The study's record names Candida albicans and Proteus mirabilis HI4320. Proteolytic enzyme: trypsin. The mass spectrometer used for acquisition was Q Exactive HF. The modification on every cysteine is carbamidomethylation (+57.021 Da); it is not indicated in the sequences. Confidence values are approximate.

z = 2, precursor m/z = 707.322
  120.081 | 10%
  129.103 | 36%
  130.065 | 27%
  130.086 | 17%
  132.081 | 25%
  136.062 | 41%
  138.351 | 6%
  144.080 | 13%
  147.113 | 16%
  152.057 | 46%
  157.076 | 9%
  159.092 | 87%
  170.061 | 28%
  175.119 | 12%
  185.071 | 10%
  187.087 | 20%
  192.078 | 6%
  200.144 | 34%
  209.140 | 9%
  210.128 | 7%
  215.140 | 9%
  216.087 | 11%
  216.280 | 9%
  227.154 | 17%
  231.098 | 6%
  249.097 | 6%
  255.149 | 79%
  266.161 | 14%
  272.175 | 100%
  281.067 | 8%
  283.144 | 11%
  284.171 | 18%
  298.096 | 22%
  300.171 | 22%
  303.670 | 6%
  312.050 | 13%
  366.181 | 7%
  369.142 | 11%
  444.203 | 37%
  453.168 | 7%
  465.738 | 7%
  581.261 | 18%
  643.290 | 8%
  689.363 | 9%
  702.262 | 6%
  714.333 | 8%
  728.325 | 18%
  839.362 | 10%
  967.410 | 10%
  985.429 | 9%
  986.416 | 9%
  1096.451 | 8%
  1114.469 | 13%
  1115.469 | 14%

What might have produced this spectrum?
{"WLEEQFHCHK": 0.99}

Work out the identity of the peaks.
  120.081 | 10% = Imm-F
  129.103 | 36% = y1-H2O
  130.065 | 27% = none
  130.086 | 17% = y1-NH3
  132.081 | 25% = none
  136.062 | 41% = none
  138.351 | 6% = none
  144.080 | 13% = none
  147.113 | 16% = y1
  152.057 | 46% = none
  157.076 | 9% = none
  159.092 | 87% = Imm-W
  170.061 | 28% = none
  175.119 | 12% = none
  185.071 | 10% = none
  187.087 | 20% = none
  192.078 | 6% = none
  200.144 | 34% = none
  209.140 | 9% = none
  210.128 | 7% = none
  215.140 | 9% = none
  216.087 | 11% = none
  216.280 | 9% = none
  227.154 | 17% = none
  231.098 | 6% = none
  249.097 | 6% = none
  255.149 | 79% = none
  266.161 | 14% = y2-H2O
  272.175 | 100% = a2
  281.067 | 8% = none
  283.144 | 11% = none
  284.171 | 18% = y2
  298.096 | 22% = none
  300.171 | 22% = b2
  303.670 | 6% = none
  312.050 | 13% = none
  366.181 | 7% = none
  369.142 | 11% = none
  444.203 | 37% = y3
  453.168 | 7% = none
  465.738 | 7% = none
  581.261 | 18% = y4
  643.290 | 8% = none
  689.363 | 9% = none
  702.262 | 6% = none
  714.333 | 8% = none
  728.325 | 18% = y5
  839.362 | 10% = y6-NH3
  967.410 | 10% = y7-H2O
  985.429 | 9% = y7
  986.416 | 9% = none
  1096.451 | 8% = y8-H2O
  1114.469 | 13% = y8
  1115.469 | 14% = y8 isotope

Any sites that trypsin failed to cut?
No missed cleavages.

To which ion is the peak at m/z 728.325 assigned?
At m/z 728.325: y5, corresponding to the last 5 residues (FHCHK), charge 1+.

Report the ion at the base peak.
It is a2 at m/z 272.175: the first 2 residues (WL), charge 1+, minus CO.

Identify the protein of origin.
dTDP-4-amino-4,6-dideoxygalactose transaminase (rffA, B4F1W4, Proteus mirabilis), residues 39 to 48.